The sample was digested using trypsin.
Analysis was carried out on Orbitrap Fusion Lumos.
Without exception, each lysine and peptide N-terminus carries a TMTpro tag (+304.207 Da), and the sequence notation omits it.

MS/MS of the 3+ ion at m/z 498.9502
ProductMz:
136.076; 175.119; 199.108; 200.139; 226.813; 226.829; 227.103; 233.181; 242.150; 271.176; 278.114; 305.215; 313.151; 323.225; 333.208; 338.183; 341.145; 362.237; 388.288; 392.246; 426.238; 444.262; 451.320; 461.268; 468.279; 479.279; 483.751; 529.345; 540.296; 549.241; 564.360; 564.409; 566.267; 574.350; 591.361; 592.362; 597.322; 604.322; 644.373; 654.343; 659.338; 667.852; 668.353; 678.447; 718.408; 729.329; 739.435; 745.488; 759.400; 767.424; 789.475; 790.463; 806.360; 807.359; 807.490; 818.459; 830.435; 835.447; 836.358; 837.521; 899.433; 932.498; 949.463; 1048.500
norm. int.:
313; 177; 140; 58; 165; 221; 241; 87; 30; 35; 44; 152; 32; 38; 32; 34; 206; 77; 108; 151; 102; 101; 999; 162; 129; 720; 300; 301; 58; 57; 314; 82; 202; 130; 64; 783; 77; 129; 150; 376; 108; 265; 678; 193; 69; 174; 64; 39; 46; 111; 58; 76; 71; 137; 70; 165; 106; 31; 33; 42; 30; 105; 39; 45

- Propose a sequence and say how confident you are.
  GFRADDIQIR
Estimated confidence: 0.99

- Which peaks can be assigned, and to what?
    175.119 y1
  271.176 y2-NH3
  305.215 whole tag
  333.208 b3 2+
  362.237 b1
  426.238 b5 2+
  483.751 b6 2+
  529.345 y4
  540.296 b7 2+
  604.322 b8 2+
  644.373 y5
  759.400 y6
  830.435 y7
  949.463 b6-NH3

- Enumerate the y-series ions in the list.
  y1, y4, y5, y6 and y7.